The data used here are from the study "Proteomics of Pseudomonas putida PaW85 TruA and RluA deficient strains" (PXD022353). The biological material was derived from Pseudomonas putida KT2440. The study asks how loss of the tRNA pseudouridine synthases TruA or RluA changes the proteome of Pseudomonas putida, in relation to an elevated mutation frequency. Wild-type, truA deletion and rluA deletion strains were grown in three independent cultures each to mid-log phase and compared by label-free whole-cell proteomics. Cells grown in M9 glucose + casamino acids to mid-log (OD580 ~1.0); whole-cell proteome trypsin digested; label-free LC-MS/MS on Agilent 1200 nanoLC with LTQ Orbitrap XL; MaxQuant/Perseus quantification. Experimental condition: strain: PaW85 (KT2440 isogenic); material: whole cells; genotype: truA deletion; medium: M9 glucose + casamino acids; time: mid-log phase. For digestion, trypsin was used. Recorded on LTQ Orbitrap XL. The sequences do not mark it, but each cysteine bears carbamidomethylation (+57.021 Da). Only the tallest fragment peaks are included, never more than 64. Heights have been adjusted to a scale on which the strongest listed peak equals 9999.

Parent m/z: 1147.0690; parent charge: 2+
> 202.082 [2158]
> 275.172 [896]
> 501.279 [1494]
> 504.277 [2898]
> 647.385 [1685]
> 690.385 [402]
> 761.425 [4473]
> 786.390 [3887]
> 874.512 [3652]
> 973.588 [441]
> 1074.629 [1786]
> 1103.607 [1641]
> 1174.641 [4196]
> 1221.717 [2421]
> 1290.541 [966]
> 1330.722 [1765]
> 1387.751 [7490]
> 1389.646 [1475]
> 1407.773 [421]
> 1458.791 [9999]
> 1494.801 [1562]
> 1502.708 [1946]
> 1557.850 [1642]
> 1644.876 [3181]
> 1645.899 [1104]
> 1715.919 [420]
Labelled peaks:
- 275.172: y3
- 504.277: y6
- 690.385: y8
- 761.425: y9
- 1103.607: y12
- 1174.641: y13
- 1330.722: y15
- 1387.751: y16
- 1458.791: y17
- 1557.850: y18
- 1644.876: y19
- 1715.919: y20
Best candidate: GNYNEASVAGGVATLQASVTGAAGK
Est. probability: 99%
Lower-ranked matches: none found
Calculated monoisotopic mass: 2292.1346 Da
Mass error: -4.9 ppm
Intensity explained: 61%
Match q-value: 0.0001
From protein: Flagellin (fliC, Q88ES5)
Organism: Pseudomonas putida